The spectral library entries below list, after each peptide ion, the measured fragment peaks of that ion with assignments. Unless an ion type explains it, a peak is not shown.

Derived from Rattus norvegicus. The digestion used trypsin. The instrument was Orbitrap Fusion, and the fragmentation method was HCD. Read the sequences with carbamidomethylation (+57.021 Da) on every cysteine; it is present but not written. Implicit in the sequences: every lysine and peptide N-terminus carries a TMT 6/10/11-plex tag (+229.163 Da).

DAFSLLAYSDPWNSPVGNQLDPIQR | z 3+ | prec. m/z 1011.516
[120.081,2] imm. F
[136.076,14] imm. Y
[159.092,8] imm. W
[167.082,2] internal-SP-H2O
[169.134,7] internal-PV-CO
[175.119,13] y1+
[183.149,6] internal-PI-CO
[185.092,2] internal-SP
[197.129,2] internal-PV
[202.082,2] internal-NS
[211.144,3] internal-PI
[230.170,7] tag ion
[242.150,2] internal-QL
[254.150,2] internal-PVG
[256.145,13] internal-PW-CO
[284.140,11] internal-PW
[286.151,10] y2-NH3+
[300.131,2] internal-GNQ
[301.130,2] internal-WN
[303.178,6] y2+
[339.203,5] internal-PIQ
[345.198,11] b1+
[368.194,3] internal-PVGN
[388.240,5] a2+
[398.183,6] internal-PWN
[416.235,13] b2+
[485.215,3] internal-PWNS
[495.305,2] y4-H2O+
[496.252,2] internal-PVGNQ
[496.288,11] y4-NH3+
[513.315,100] y4+
[535.309,7] a3+
[563.304,18] b3+
[622.341,6] a4+
[628.342,3] y5+
[632.325,15] b4-H2O+
[650.336,43] b4+
[735.425,13] a5+
[741.426,2] y6+
[745.409,13] b5-H2O+
[763.420,44] b5+
[848.509,4] a6+
[869.484,2] y7+
[876.504,29] b6+
[947.540,21] b7+
[983.527,2] y8+
[1040.548,9] y9+
[1110.603,3] b8+
[1139.617,2] y10+
[1236.669,8] y11+
[1312.662,6] b10+
[1323.701,3] y12+
ID confidence: secure